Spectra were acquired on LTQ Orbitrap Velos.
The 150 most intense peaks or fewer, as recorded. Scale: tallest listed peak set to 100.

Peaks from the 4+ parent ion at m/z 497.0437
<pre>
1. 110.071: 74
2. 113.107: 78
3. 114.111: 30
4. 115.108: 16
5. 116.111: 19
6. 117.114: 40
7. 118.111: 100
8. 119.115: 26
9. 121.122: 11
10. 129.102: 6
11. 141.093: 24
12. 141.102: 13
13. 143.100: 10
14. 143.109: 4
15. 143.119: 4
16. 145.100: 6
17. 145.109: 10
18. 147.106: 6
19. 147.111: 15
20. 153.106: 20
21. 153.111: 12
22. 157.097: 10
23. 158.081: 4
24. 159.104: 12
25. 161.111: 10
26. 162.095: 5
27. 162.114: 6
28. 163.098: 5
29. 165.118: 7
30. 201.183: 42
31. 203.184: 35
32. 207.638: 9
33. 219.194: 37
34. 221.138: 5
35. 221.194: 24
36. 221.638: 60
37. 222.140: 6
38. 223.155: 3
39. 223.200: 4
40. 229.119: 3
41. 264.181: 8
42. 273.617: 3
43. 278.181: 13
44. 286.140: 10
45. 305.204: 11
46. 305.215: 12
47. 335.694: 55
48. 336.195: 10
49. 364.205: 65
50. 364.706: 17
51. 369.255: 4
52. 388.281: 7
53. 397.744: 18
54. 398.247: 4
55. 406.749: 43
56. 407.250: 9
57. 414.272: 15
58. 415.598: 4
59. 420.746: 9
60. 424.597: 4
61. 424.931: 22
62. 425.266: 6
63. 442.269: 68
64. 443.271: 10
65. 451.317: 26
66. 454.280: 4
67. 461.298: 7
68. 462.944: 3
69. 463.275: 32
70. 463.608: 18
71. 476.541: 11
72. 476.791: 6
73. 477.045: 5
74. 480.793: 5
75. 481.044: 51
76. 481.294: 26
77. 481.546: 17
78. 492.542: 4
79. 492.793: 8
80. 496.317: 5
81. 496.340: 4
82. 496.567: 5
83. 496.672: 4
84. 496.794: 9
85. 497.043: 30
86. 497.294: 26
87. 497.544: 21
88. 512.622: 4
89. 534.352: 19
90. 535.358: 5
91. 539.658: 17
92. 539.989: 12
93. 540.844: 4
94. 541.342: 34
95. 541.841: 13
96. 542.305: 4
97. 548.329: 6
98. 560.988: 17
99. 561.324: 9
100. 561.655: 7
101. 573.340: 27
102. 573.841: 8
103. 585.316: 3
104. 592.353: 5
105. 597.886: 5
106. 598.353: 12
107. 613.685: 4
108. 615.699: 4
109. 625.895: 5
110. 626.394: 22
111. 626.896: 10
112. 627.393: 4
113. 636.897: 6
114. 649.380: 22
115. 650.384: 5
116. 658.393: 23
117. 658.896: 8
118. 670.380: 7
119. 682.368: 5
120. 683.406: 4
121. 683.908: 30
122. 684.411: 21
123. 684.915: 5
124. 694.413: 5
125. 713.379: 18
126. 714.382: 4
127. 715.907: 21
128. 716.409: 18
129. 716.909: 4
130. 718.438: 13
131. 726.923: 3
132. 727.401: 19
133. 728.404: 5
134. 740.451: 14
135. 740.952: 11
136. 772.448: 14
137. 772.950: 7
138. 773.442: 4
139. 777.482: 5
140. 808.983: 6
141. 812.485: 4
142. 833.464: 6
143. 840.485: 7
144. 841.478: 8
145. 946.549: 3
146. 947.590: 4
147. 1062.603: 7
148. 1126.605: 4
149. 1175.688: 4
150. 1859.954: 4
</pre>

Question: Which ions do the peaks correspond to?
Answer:
  451.32 y1
  598.35 y2
  713.38 y3
  573.34 y4^2
  658.39 y6^2
  715.91 y7^2
  772.45 y8^2
  442.27 b1
  221.64 b1^2
  278.18 b2^2
  670.38 b3
  335.69 b3^2
  727.40 b4
  364.21 b4^2
  840.49 b5
  420.75 b5^2
  636.90 b6^2
  424.93 b6^3
  694.41 b7^2
  463.28 b7^3
  534.35 y2-CH4SO
  649.38 y3-CH4SO
  541.34 y4-CH4SO^2
  626.39 y6-CH4SO^2
  683.91 y7-CH4SO^2
  740.45 y8-CH4SO^2
  414.27 a1
  812.49 a5
  481.04 prec-CH4SO^4
  492.54 prec-H2O^4
  497.04 prec^4
  229.12 LD internal
  286.14 LDG internal
  548.33 K[iTRAQ8plex]D internal
  718.44 DGIK[iTRAQ8plex] internal
  110.07 H immonium
  305.22 intact tag
  113.11 reporter ion
  114.11 reporter ion
  115.11 reporter ion
  116.11 reporter ion
  117.11 reporter ion
  118.11 reporter ion
  119.12 reporter ion
  121.12 reporter ion
  222.14 b1^2 isotope
  336.20 b3^2 isotope
  364.71 b4^2 isotope
  425.27 b6^3 isotope
  443.27 b1 isotope
  463.61 b7^3 isotope
  481.29 prec-CH4SO^4 isotope
  481.55 prec-CH4SO^4 2nd isotope
  492.79 prec-H2O^4 isotope
  497.29 prec^4 isotope
  497.54 prec^4 2nd isotope
  535.36 y2-CH4SO isotope
  541.84 y4-CH4SO^2 isotope
  573.84 y4^2 isotope
  626.90 y6-CH4SO^2 isotope
  627.39 y6-CH4SO^2 2nd isotope
  650.38 y3-CH4SO isotope
  658.90 y6^2 isotope
  684.41 y7-CH4SO^2 isotope
  684.92 y7-CH4SO^2 2nd isotope
  714.38 y3 isotope
  716.41 y7^2 isotope
  716.91 y7^2 2nd isotope
  728.40 b4 isotope
  740.95 y8-CH4SO^2 isotope
  772.95 y8^2 isotope
  773.44 y8^2 2nd isotope
  841.48 b5 isotope

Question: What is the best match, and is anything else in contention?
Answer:
1. [iTRAQ8plex]-HLDGIK[iTRAQ8plex]DM[Oxidation]K[iTRAQ8plex], 0.99

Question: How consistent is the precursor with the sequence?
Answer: The computed m/z is 497.0459; the error is therefore -4.4 ppm.

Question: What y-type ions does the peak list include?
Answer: y1, y2, y3, y4, y6, y7 and y8.

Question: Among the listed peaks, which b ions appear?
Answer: b1, b2, b3, b4, b5, b6 and b7.